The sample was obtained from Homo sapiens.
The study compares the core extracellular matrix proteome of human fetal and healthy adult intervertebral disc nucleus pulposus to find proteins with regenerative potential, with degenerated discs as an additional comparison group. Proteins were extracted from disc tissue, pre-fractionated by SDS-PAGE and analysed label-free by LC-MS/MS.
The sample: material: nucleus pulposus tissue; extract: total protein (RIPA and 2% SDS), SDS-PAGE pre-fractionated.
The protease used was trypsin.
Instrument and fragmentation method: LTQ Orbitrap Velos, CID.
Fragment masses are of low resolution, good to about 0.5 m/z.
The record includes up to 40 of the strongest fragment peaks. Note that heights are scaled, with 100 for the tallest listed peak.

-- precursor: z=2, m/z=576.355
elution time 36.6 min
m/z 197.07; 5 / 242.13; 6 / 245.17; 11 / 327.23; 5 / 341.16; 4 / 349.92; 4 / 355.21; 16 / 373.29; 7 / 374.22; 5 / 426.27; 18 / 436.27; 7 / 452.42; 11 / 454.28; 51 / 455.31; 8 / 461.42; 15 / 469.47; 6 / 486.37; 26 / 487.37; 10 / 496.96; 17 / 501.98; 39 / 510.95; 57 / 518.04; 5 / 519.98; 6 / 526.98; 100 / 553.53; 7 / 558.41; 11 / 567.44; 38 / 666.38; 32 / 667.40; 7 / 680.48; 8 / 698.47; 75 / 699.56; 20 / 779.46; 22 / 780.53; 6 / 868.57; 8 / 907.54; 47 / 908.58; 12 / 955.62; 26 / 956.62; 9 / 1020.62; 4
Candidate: VPSGLPDLKLL
Posterior probability: 99%
Chemical formula: C54H94N12O15 | Monoisotopic mass: 1150.6962 Da | Explained intensity: 83% | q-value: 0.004 | Taxon: Homo sapiens | Measured neutral mass: 1150.695 Da | Cleavage: one end was not made by the enzyme | Order not fixed by the main ion series: P6-D7
Fragment annotation: y10²⁺ = 526.98 | y6 = 698.47 | b10²⁺ = 510.95 | b5 = 454.28 | b9 = 907.54 | precursor-H2O²⁺ = 567.44 | b7 = 666.38 | y9 = 955.62 | y4 = 486.37 | b8 = 779.46 | y6 M+1 = 699.56 | a5 or y8-H2O²⁺ = 426.27 | y3-H2O = 355.21 | b9 M+1 = 908.58 | y2 = 245.17 | y4 M+1 = 487.37 | y9 M+1 = 956.62 | y6-H2O = 680.48 | b5 M+1 = 455.31 | y8 = 868.57 | b5-H2O = 436.27 | y3 = 373.29 | b7 M+1 = 667.40 | b8 M+1 = 780.53 | b2 = 197.07 | b4 = 341.16 | b10 = 1020.62 | y6²⁺ = 349.92